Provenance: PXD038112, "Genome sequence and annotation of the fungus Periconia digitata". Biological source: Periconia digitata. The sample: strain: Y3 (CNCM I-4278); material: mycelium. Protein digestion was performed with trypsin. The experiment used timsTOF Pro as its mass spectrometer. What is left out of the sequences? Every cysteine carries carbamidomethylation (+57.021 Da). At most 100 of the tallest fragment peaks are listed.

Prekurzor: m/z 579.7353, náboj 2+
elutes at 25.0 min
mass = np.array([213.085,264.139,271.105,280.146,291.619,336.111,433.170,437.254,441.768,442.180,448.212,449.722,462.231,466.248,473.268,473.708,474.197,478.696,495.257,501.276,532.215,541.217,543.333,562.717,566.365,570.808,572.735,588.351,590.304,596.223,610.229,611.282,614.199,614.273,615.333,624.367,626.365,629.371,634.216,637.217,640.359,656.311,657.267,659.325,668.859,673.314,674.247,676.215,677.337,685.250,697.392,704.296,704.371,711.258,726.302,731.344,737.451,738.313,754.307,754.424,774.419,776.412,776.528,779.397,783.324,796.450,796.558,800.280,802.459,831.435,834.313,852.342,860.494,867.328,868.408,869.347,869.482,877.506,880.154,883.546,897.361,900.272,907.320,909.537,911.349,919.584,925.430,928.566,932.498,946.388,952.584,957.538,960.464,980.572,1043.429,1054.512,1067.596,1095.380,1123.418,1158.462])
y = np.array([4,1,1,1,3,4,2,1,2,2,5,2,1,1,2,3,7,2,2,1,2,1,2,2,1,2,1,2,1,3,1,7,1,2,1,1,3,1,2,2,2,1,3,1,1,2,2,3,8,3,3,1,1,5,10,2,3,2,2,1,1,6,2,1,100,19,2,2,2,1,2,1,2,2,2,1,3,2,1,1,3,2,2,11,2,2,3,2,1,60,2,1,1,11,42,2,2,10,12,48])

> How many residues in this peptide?
It has 9 residues.

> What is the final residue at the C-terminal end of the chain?
Lysine (K).

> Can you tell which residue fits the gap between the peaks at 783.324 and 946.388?
Gap: 163.064 | Match: tyrosine (Y) | Residue mass: 163.063

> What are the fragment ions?
y3 at 448.212; y4 at 611.282; y5 at 726.302; y6 at 783.324; y7 at 946.388; y8 at 1043.429; b2 at 213.085; b4 at 433.170; b6 at 711.258; precursor at 1158.462

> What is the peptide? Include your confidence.
DPYGDYWDK
Estimated probability: 99%